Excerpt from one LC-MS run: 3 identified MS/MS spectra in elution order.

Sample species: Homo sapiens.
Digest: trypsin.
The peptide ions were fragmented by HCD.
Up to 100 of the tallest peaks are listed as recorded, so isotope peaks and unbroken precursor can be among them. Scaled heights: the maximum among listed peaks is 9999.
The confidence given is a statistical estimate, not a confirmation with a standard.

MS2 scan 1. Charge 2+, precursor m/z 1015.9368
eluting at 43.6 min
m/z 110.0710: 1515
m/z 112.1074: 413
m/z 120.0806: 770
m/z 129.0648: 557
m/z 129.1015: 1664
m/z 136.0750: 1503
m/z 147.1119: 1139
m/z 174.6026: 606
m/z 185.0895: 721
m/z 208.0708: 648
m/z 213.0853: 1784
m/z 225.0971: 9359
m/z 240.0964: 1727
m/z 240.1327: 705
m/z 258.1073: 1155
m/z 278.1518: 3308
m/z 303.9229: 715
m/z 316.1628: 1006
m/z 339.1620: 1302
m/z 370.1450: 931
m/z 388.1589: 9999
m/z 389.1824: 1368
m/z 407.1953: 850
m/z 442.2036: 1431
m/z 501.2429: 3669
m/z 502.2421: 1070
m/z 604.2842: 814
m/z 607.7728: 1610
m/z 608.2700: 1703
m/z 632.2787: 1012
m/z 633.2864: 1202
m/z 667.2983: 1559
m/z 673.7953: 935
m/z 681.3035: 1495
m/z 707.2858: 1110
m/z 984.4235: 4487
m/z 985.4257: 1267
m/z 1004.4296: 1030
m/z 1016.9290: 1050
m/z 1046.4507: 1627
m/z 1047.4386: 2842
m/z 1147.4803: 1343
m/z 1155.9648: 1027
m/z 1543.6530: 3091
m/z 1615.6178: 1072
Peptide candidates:
#1 SHYLMHNYPAFMMEMK selected as M+1	high
Annotation: 110.0710 immonium H; 120.0806 immonium F; 129.1015 y(1)-H2O; 136.0750 immonium Y; 147.1119 y(1); 225.0971 b(2); 278.1518 y(2); 316.1628 internal-PAF; 370.1450 b(3)-H2O; 388.1589 b(3); 389.1824 y(3)-H2O; 407.1953 y(3); 501.2429 b(4); 502.2421 b(4) 13C; 604.2842 a(5); 607.7728 b(10)^2; 608.2700 b(10)^2 13C; 632.2787 b(5); 633.2864 b(5) 13C; 681.3035 b(11)^2; 707.2858 internal-PAFMME; 984.4235 y(8); 985.4257 y(8) 13C; 1046.4507 b(8); 1147.4803 y(9)

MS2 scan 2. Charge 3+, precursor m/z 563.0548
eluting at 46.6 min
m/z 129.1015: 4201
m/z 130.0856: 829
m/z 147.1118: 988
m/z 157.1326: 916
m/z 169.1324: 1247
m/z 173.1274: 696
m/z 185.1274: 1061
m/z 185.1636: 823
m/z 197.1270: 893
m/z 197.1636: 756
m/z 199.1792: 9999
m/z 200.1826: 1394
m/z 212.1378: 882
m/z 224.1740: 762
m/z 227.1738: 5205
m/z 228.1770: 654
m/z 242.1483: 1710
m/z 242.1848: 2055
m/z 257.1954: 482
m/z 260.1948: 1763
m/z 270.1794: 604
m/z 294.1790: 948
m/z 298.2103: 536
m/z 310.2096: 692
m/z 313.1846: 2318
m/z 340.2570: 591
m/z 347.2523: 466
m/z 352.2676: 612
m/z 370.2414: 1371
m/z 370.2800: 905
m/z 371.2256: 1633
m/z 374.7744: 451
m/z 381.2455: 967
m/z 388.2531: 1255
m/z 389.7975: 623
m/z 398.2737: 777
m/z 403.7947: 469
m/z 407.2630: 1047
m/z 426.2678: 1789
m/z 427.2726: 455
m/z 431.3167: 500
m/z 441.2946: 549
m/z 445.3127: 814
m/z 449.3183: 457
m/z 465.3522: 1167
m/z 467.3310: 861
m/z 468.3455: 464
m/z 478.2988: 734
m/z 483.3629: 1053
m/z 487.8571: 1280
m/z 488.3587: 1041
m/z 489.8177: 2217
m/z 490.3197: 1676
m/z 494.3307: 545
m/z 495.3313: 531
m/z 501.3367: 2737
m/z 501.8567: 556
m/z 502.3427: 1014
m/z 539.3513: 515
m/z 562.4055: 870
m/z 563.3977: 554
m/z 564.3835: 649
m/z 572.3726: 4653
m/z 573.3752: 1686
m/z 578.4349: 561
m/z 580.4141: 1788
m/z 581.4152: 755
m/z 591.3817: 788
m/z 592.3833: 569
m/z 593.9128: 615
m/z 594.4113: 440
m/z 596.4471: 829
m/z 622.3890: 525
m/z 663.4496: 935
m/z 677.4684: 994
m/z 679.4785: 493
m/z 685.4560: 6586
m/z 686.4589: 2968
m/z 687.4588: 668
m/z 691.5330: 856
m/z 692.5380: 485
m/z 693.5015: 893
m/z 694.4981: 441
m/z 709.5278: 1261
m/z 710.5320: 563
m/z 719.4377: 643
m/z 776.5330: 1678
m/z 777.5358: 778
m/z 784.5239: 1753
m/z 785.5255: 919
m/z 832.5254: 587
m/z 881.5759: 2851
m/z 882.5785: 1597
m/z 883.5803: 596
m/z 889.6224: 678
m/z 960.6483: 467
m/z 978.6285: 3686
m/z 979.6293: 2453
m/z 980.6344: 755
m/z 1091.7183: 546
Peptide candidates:
#1 LLIKKLPPVLAIQLK	very high
Annotation: 129.1015 y(1)-H2O; 130.0856 y(1)-NH3; 147.1118 y(1); 157.1326 internal-LA-CO; 169.1324 internal-PV-CO; 185.1274 internal-LA; 197.1270 internal-PV; 199.1792 a(2); 200.1826 a(2) 13C; 227.1738 b(2); 228.1770 b(2) 13C; 242.1483 internal-IQ; 242.1848 y(2)-H2O; 257.1954 internal-KK; 260.1948 y(2); 294.1790 internal-PPV; 298.2103 internal-LAI; 310.2096 internal-PVL; 313.1846 internal-AIQ; 340.2570 b(3); 370.2414 y(3)-H2O; 370.2800 internal-IKK; 371.2256 y(3)-NH3; 381.2455 internal-PVLA; 388.2531 y(3); 403.7947 b(7)^2; 407.2630 internal-LPPV; 426.2678 internal-LAIQ; 427.2726 internal-LAIQ 13C; 441.2946 y(8)^2; 467.3310 internal-KKLP; 478.2988 internal-PPVLA; 483.3629 internal-LIKK; 489.8177 y(9)^2; 490.3197 y(9)^2 13C; 494.3307 internal-PVLAI; 501.3367 y(4); 501.8567 b(9)^2; 502.3427 y(4) 13C; 572.3726 y(5); 573.3752 y(5) 13C; 578.4349 b(5)-H2O; 591.3817 internal-PPVLAI; 592.3833 internal-PPVLAI 13C; 593.9128 b(11)^2; 594.4113 b(11)^2 13C; 596.4471 b(5); 622.3890 internal-PVLAIQ; 685.4560 y(6); 686.4589 y(6) 13C; 687.4588 y(6) 13C2; 709.5278 b(6); 710.5320 b(6) 13C; 784.5239 y(7); 785.5255 y(7) 13C; 881.5759 y(8); 882.5785 y(8) 13C; 883.5803 y(8) 13C2; 978.6285 y(9); 979.6293 y(9) 13C; 980.6344 y(9) 13C2; 1091.7183 y(10)

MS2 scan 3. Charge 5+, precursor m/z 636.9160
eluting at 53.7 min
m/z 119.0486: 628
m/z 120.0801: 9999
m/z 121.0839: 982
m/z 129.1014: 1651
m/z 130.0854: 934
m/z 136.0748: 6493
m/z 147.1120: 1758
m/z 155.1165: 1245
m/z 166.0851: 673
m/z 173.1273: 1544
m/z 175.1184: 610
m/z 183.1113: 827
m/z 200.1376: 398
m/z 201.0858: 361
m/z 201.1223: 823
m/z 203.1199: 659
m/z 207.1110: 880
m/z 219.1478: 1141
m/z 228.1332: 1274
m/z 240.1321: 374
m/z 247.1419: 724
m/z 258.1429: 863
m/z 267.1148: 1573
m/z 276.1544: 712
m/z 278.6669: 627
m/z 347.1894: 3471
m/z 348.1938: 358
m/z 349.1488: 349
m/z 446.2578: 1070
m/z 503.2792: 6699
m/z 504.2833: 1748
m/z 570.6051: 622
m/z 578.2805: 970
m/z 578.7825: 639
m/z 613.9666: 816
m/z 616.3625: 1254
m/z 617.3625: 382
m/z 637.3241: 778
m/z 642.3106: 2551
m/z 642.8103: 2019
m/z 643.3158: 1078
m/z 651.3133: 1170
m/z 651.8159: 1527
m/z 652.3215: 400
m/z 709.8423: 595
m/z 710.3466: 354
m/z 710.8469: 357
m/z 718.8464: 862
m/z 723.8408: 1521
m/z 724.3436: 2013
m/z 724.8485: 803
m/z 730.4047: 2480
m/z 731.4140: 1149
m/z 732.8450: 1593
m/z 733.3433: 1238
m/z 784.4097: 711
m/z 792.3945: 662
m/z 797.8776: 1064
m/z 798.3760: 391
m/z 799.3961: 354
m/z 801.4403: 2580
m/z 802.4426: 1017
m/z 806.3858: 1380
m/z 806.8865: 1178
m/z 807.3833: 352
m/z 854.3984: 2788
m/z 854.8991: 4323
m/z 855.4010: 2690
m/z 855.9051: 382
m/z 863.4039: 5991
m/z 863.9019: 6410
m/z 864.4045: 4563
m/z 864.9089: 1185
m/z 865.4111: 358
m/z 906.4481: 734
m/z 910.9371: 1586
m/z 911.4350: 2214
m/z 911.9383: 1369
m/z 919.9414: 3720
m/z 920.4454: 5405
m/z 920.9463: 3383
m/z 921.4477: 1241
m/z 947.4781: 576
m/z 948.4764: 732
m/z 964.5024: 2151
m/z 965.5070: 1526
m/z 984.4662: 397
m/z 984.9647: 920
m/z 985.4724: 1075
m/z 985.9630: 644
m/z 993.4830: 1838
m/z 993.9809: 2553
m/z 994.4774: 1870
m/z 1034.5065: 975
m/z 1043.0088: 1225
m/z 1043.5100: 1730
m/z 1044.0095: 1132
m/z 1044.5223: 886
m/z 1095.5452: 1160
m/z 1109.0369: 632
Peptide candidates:
#1 EVSEHGRHLQQYFNLFVMYANLGVAEK selected as M+1	high
Annotation: 120.0801 immonium F; 121.0839 immonium F 13C; 129.1014 y(1)-H2O; 130.0854 y(1)-NH3; 136.0748 immonium Y; 147.1120 y(1); 200.1376 internal-NL-CO; 201.0858 internal-AE; 201.1223 a(2); 219.1478 internal-FV-CO; 228.1332 internal-NL; 247.1419 internal-FV; 258.1429 y(2)-H2O; 276.1544 y(2); 347.1894 y(3); 348.1938 y(3) 13C; 349.1488 internal-YAN; 446.2578 y(4); 503.2792 y(5); 504.2833 y(5) 13C; 578.2805 b(10)-H2O^2; 578.7825 b(10)-H2O^2 13C; 616.3625 y(6); 617.3625 y(6) 13C; 642.3106 b(11)-H2O^2; 642.8103 b(11)-H2O^2 13C; 643.3158 b(11)-H2O^2 13C2; 651.3133 b(11)^2; 651.8159 b(11)^2 13C; 652.3215 b(11)^2 13C2; 723.8408 b(12)-H2O^2; 724.3436 b(12)-NH3^2; 724.8485 b(12)-NH3^2 13C; 730.4047 y(7); 731.4140 y(7) 13C; 732.8450 b(12)^2; 733.3433 b(12)^2 13C; 784.4097 y(8)-NH3; 797.8776 b(13)-NH3^2; 798.3760 b(13)-NH3^2 13C; 801.4403 y(8); 802.4426 y(8) 13C; 806.3858 b(13)^2; 806.8865 b(13)^2 13C; 807.3833 b(13)^2 13C2; 854.3984 b(14)-H2O^2; 854.8991 b(14)-NH3^2; 855.4010 b(14)-NH3^2 13C; 855.9051 b(14)-NH3^2 13C2; 863.4039 b(14)^2; 863.9019 b(14)^2 13C; 864.4045 b(14)^2 13C2; 864.9089 b(14)^2 13C3; 910.9371 b(15)-H2O^2; 911.4350 b(15)-NH3^2; 911.9383 b(15)-NH3^2 13C; 919.9414 b(15)^2; 920.4454 b(15)^2 13C; 920.9463 b(15)^2 13C2; 921.4477 b(15)^2 13C3; 947.4781 y(9)-NH3; 948.4764 y(9)-NH3 13C; 964.5024 y(9); 965.5070 y(9) 13C; 984.4662 b(16)-H2O^2; 984.9647 b(16)-NH3^2; 985.4724 b(16)-NH3^2 13C; 993.4830 b(16)^2; 993.9809 b(16)^2 13C; 994.4774 b(16)^2 13C2; 1034.5065 b(17)-NH3^2; 1043.0088 b(17)^2; 1043.5100 b(17)^2 13C; 1044.0095 b(17)^2 13C2; 1095.5452 y(10)